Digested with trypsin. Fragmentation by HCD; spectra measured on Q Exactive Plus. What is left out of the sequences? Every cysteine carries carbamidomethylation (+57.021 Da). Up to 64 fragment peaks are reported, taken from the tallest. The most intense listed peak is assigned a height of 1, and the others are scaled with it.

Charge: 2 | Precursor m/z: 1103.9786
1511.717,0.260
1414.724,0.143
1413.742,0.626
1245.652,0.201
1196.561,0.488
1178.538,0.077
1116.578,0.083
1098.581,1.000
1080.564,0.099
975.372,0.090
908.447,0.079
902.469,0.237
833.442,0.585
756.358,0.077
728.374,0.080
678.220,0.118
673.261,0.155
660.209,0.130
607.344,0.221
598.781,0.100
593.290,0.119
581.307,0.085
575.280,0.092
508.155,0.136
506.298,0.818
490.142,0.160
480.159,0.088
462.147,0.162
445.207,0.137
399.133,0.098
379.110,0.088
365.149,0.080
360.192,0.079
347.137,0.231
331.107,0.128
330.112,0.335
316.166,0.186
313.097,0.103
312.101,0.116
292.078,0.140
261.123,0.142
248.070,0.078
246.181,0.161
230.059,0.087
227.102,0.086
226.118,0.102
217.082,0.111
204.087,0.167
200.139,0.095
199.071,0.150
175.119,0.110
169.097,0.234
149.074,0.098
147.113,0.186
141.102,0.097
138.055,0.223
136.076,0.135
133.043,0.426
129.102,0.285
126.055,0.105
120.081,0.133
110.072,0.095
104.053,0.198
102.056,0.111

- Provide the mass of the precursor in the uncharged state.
  Evaluating 2 × (m/z − 1.00728) gives 2205.943 Da.

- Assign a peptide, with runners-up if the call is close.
  1) ESMCSTPAFPVS[Phospho]PETPYVK [near certain]

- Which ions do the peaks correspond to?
  102.056 = a1; 104.053 = immonium M; 120.081 = immonium F; 129.102 = y1-H2O; 133.043 = immonium C(cam); 136.076 = immonium Y; 141.102 = PA-CO internal; 147.113 = y1; 169.097 = PA internal; 199.071 = b2-H2O; 217.082 = b2; 227.102 = PE internal; 230.059 = CS-H2O internal; 246.181 = y2; 248.070 = CS internal; 261.123 = PY internal; 292.078 = MC internal; 316.166 = PAF internal; 330.112 = b3-H2O; 360.192 = PYV internal; 379.110 = SMC internal; 480.159 = a4; 490.142 = b4-H2O; 506.298 = y4; 508.155 = b4; 598.781 = y10++; 607.344 = y5; 678.220 = b6-H2O; 756.358 = y13++; 833.442 = y7; 902.469 = y8-H3PO4; 1098.581 = y10-H3PO4; 1196.561 = y10; 1245.652 = y11-H3PO4; 1413.742 = y13-H3PO4; 1511.717 = y13

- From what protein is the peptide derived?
  Tensin-3 (TNS3, Q68CZ2), residues 839 to 857.